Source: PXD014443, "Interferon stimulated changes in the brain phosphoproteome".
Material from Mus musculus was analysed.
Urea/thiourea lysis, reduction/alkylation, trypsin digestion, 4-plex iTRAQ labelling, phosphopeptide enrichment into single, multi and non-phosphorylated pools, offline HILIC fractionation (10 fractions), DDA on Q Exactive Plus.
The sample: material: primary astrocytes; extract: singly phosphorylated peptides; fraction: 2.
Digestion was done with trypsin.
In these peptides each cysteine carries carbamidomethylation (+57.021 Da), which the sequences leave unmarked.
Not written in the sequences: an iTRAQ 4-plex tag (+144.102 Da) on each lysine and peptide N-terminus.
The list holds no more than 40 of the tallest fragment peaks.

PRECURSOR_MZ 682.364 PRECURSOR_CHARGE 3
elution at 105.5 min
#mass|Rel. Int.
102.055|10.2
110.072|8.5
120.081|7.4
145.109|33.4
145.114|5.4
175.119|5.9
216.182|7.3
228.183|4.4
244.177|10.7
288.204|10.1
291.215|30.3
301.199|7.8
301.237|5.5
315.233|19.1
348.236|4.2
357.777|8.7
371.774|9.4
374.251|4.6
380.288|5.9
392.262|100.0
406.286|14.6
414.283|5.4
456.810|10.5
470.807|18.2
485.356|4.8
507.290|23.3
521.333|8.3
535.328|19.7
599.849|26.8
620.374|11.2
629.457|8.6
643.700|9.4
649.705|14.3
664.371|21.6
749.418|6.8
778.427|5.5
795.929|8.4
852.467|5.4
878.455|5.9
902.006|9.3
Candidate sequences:
* VLKIS[Phospho]EEEELDTK (confidence 99%)
Elemental formula: C78[13C]9H150N18[15N]3O32P
Calculated mass: 2044.0706 Da
Backbone bonds with an ion: 9 of 12
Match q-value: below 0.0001
Ions assigned: Imm-E 102.055, tag ion 145.109, a1 216.182, b1 244.177, y1 291.215, b3++ 315.233, b4++ 371.774, y2-H2O 374.251, y2 392.262, b5-H3PO4++ 406.286, b6-H3PO4++ 470.807, y3 507.290, b7-H3PO4++ 535.328, b8-H3PO4++ 599.849, y4 620.374, b3 629.457, parent-H3PO4+++ 649.705, b9-H3PO4++ 664.371, y5 749.418, b11-H3PO4++ 778.427, y11-H3PO4++ 795.929, y12-H3PO4++ 852.467, y6 878.455